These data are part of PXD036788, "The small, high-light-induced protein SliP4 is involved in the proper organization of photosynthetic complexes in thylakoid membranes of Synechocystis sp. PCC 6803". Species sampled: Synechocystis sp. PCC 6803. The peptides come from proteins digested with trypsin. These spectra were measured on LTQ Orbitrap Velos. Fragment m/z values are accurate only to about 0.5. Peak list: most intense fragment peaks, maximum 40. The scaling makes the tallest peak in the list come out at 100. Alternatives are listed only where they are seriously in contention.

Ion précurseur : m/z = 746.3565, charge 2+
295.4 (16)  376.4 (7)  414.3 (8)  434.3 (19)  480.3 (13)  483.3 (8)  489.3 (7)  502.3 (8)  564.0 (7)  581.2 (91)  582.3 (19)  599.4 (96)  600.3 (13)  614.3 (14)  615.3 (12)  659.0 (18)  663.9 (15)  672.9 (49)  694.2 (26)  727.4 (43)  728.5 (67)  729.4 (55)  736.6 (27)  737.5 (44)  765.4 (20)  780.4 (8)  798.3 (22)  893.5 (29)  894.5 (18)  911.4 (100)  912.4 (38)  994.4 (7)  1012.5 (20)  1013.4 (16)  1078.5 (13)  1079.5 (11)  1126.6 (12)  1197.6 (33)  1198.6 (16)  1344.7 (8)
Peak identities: y4 (480.3); y5 +T (581.2); y6 +I (694.2); y7 +A (765.4); y8 +Q (893.5); y10 +GQ (1078.5); b4 (414.3); b6 +GQ (599.4); b7 +Q (727.4); b8 +A (798.3); b9 +I (911.4); b10 +T (1012.5); b11 +N (1126.6); b12 +A (1197.6); b13 +F (1344.7); y9-H2O++ (502.3); b8-H2O (780.4); b10-H2O (994.4); precursor-H2O++ (737.5); b6 isotope (600.3); y8 isotope (894.5); b9 isotope (912.4); b10 isotope (1013.4); y10 isotope (1079.5); b12 isotope (1198.6)
ID: TSPQGQQAITNAFE - 99%
PTMs: none
Elemental formula: C63H98N18O24
Explained intensity: 68%
Cleavages seen: 9 of 13
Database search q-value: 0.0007
Protein match: Sll0540 protein (sll0540, Q55410)
Residues: 294-307
Taxon: Synechocystis sp.
Observed mass: 1490.698 Da
Peptide ends: one end was not made by the enzyme